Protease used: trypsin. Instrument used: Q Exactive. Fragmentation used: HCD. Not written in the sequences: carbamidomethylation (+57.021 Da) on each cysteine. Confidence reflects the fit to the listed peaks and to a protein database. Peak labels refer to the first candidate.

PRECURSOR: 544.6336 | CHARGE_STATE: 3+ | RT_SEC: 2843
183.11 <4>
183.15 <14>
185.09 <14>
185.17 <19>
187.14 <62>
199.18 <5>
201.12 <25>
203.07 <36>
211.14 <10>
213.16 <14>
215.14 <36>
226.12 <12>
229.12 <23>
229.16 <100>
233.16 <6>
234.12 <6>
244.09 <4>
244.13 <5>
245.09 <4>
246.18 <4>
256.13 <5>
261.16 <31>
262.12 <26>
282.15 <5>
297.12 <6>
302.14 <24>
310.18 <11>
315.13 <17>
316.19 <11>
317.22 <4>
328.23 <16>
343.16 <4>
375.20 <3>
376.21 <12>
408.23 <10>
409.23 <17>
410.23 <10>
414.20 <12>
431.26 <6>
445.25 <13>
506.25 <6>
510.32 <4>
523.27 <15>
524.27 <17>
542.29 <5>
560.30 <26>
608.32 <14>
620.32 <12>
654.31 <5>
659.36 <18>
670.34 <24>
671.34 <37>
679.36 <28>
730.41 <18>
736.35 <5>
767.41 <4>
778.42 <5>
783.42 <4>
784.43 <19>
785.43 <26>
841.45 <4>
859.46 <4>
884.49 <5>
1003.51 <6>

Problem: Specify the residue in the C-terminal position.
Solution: That is lysine (K).

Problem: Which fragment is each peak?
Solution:
m/z 246.18: y2
m/z 317.22: y3
m/z 431.26: y4
m/z 560.30: y5
m/z 730.41: y7
m/z 859.46: y8
m/z 1003.51: y10
m/z 215.14: b2
m/z 328.23: b3
m/z 229.16: y2-NH3
m/z 542.29: y5-H2O
m/z 841.45: y8-H2O
m/z 884.49: b9-H2O
m/z 187.14: a2
m/z 297.12: int(ENA-H2O)
m/z 315.13: int(ENA)
m/z 343.16: int(VEN)
m/z 414.20: int(AVEN)

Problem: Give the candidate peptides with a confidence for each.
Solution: TLLVTTGSEAVENAVK
Estimated confidence: 99%

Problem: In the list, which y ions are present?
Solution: y2, y3, y4, y5, y7, y8 and y10.